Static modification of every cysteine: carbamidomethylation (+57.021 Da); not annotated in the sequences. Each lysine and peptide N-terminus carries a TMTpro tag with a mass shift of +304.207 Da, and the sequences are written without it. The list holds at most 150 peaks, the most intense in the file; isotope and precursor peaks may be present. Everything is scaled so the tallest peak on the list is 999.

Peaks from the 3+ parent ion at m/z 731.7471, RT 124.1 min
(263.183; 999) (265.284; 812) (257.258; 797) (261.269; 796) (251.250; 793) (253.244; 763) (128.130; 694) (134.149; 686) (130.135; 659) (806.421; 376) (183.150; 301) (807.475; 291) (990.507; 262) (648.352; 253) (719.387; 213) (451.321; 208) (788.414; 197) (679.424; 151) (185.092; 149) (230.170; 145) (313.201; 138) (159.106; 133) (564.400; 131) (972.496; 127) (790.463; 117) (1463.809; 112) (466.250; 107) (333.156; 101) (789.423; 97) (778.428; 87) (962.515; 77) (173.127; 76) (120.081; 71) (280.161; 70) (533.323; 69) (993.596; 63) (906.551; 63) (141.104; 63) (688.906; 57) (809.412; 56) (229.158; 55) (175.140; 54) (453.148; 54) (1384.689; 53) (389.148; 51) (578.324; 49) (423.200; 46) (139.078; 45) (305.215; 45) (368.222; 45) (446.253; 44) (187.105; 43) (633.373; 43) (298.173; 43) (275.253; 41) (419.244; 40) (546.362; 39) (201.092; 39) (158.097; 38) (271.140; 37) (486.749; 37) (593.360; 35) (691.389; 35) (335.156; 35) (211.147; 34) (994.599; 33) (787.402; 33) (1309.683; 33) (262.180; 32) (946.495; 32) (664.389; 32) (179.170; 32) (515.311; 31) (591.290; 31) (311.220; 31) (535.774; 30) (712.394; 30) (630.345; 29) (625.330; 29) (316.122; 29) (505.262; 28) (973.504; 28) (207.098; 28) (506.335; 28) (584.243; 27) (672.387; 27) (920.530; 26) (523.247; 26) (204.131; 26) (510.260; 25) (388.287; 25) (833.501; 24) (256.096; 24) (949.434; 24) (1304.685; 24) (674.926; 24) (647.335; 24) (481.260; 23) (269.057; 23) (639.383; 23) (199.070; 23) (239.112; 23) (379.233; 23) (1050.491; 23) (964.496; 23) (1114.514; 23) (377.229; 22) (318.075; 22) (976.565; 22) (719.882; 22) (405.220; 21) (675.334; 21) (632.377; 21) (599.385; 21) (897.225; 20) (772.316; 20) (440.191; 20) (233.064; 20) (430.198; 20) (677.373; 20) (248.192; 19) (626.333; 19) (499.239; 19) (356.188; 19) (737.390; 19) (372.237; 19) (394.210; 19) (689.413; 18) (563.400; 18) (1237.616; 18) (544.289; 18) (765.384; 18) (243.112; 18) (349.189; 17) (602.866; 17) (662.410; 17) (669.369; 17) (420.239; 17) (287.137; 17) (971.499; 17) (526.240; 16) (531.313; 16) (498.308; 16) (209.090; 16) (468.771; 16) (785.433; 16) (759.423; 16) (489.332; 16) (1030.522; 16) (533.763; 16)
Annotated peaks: y1 +K (451.321), y2 +L (564.400), y3 +D (679.424), y4 +Q (807.475), y5 +V (906.551), y6 +S (993.596), b1 +D (420.239), b2 +I (533.323), b3 +D (648.352), b4 +A (719.387), b5 +S (806.421), b7 +PS (990.507), y3-NH3 (662.410), y4-NH3 (790.463), y6-NH3 (976.565), y8-H2O++ (593.360), b2-H2O (515.311), b3-H2O (630.345), b5-H2O (788.414), b7-H2O (972.496), a4 (691.389), a5 (778.428), int SPL (298.173), intact tag (305.215), reporter (128.130), reporter (130.135), reporter (134.149), b5-H2O isotope (789.423), b7-H2O isotope (973.504), y6 isotope (994.599)
Top candidate: DIDASPSPLSVQDLK
Estimated confidence: 0.99
Modified residues: only the fixed ones | Monoisotopic mass: 2192.2186 Da | Explained intensity: 35% | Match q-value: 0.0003

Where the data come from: The sample under study is from Cricetulus griseus. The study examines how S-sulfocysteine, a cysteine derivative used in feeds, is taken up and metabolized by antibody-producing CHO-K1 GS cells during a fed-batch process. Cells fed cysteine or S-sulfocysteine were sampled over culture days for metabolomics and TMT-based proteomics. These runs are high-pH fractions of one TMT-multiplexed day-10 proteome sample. Sample conditions: run type: fraction series; strain: CHO-K1 GS; material: cells; extract: tryptic peptides, high pH reversed-phase fraction; fraction: fraction 2. The digestion used trypsin. The experiment used timsTOF Pro as its mass spectrometer.